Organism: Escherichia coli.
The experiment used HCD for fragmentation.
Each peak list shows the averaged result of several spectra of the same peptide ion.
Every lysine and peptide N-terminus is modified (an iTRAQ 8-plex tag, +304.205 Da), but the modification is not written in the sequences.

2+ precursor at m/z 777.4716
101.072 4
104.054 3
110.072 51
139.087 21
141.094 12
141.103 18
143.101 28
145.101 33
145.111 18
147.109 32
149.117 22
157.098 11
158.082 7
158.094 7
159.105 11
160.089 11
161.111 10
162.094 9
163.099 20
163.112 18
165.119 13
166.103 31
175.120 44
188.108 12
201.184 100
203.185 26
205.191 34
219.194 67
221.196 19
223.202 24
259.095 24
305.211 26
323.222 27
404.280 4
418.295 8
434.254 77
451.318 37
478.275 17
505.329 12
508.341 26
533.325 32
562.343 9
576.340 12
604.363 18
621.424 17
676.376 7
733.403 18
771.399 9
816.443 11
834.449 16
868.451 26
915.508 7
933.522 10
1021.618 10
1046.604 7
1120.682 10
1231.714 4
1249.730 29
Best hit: EVAETVLGK
Confidence: very high, 99%
Other possibilities: none found
Mods: only the fixed ones; Formula: C55[13C]14H120N16[15N]2O21; Theoretical neutral mass: 1552.9286 Da; Explained intensity: 27%; Residues whose order the peaks leave open: none
Labelled peaks:
101.072 4 ?
104.054 3 ?
110.072 51 ?
139.087 21 ?
141.094 12 ?
141.103 18 ?
143.101 28 ?
145.101 33 ?
145.111 18 ?
147.109 32 ?
149.117 22 ?
157.098 11 ?
158.082 7 ?
158.094 7 ?
159.105 11 ?
160.089 11 ?
161.111 10 ?
162.094 9 ?
163.099 20 ?
163.112 18 ?
165.119 13 ?
166.103 31 ?
175.120 44 ?
188.108 12 ?
201.184 100 ?
203.185 26 ?
205.191 34 ?
219.194 67 ?
221.196 19 ?
223.202 24 ?
259.095 24 ?
305.211 26 intact tag
323.222 27 ?
404.280 4 ?
418.295 8 ?
434.254 77 b1
451.318 37 y1
478.275 17 ?
505.329 12 a2
508.341 26 y2
533.325 32 b2
562.343 9 ?
576.340 12 ?
604.363 18 b3
621.424 17 y3
676.376 7 ?
733.403 18 b4
771.399 9 ?
816.443 11 b5-H2O
834.449 16 b5
868.451 26 ?
915.508 7 b6-H2O
933.522 10 b6
1021.618 10 y7
1046.604 7 b7
1120.682 10 y8
1231.714 4 ?
1249.730 29 ?